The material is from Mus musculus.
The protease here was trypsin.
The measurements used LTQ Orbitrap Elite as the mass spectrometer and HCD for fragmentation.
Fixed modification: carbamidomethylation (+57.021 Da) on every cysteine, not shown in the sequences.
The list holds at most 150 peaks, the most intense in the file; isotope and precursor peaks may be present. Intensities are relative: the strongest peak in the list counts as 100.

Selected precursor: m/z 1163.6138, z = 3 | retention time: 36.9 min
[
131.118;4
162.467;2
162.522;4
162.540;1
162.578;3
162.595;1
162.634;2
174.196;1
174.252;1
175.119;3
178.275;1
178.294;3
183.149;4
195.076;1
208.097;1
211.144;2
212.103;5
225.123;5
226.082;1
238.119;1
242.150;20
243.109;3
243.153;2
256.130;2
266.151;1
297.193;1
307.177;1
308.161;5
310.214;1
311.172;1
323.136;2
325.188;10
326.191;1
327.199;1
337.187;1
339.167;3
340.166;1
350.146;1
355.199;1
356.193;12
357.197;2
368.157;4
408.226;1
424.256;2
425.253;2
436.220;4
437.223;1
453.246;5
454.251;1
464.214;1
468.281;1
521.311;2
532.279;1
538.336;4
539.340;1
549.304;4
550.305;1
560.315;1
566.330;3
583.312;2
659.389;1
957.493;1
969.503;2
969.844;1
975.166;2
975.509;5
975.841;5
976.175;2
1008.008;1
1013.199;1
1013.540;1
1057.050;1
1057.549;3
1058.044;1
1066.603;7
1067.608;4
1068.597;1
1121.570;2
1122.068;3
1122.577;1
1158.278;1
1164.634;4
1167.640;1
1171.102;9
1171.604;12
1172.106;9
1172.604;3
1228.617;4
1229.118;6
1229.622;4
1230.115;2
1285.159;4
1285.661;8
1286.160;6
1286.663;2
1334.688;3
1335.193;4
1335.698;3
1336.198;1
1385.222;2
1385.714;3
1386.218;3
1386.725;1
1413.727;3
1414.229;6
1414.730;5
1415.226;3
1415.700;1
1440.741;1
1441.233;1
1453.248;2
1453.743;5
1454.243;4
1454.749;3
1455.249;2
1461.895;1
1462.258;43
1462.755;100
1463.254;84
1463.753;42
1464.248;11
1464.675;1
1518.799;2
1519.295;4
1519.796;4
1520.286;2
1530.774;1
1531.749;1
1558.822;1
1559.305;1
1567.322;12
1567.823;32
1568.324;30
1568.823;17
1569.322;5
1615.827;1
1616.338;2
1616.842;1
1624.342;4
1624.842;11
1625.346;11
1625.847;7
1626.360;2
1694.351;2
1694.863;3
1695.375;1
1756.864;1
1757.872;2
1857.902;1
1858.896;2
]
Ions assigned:
175.119  y1
560.315  y5
659.389  y6
1066.603  y9
1530.774  y12
1756.864  y14
1057.050  y17(2+)
1121.570  y18(2+)
1171.102  y19(2+)
1228.617  y20(2+)
1285.159  y21(2+)
1334.688  y22(2+)
1385.222  y23(2+)
1413.727  y24(2+)
1462.258  y25(2+)
1518.799  y26(2+)
1567.322  y27(2+)
1624.342  y28(2+)
242.150  b2
356.193  b3
453.246  b4
566.330  b5
1285.661  b22(2+)
1453.248  y25-H2O(2+)
1453.743  y25-NH3(2+)
1615.827  y28-NH3(2+)
225.123  b2-NH3
339.167  b3-NH3
436.220  b4-NH3
549.304  b5-NH3
425.253  a4
538.336  a5
183.149  internal PL-CO
211.144  internal PL
212.103  internal NP
238.119  internal PGT-H2O
243.109  internal QN
256.130  internal PGT
325.188  internal NPL
355.199  internal PGTV
408.226  internal FFI
468.281  internal PGTVI
583.312  internal PGTVID
243.153  b2+i
326.191  internal NPL+i
357.197  b3+i
437.223  b4-NH3+i
454.251  b4+i
539.340  a5+i
550.305  b5-NH3+i
1057.549  y17(2+)+i
1058.044  y17(2+)+2i
1067.608  y9+i
1122.068  y18(2+)+i
1122.577  y18(2+)+2i
1171.604  y19(2+)+i
1172.106  y19(2+)+2i
1172.604  y19(2+)+3i
1229.118  y20(2+)+i
1229.622  y20(2+)+2i
1230.115  y20(2+)+3i
1286.160  b22(2+)+i
1286.663  b22(2+)+2i
1335.193  y22(2+)+i
1335.698  y22(2+)+2i
1336.198  y22(2+)+3i
1385.714  y23(2+)+i
1386.218  y23(2+)+2i
1386.725  y23(2+)+3i
1414.229  y24(2+)+i
1414.730  y24(2+)+2i
1415.226  y24(2+)+3i
1454.243  y25-NH3(2+)+i
1454.749  y25-NH3(2+)+2i
1455.249  y25-NH3(2+)+3i
1462.755  y25(2+)+i
1463.254  y25(2+)+2i
1463.753  y25(2+)+3i
1519.295  y26(2+)+i
1519.796  y26(2+)+2i
1520.286  y26(2+)+3i
1567.823  y27(2+)+i
1568.324  y27(2+)+2i
1568.823  y27(2+)+3i
1616.338  y28-NH3(2+)+i
1616.842  y28-NH3(2+)+2i
1624.842  y28(2+)+i
1625.346  y28(2+)+2i
1625.847  y28(2+)+3i
1757.872  y14+i
Candidate: LQNPLPGTVIDVEVTRPEWYDFFIVSQAVR (prob. 0.99)
Modified residues: none
Matched intensity: 85%
Cleavages seen: 19 of 29
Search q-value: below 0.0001
Source protein: Piwi-like protein 1 (Piwil1, Q9JMB7)
Order taken from the database: L1-Q2, V14-R16, P17-E18, W19-D21, F23-I24, S26-V29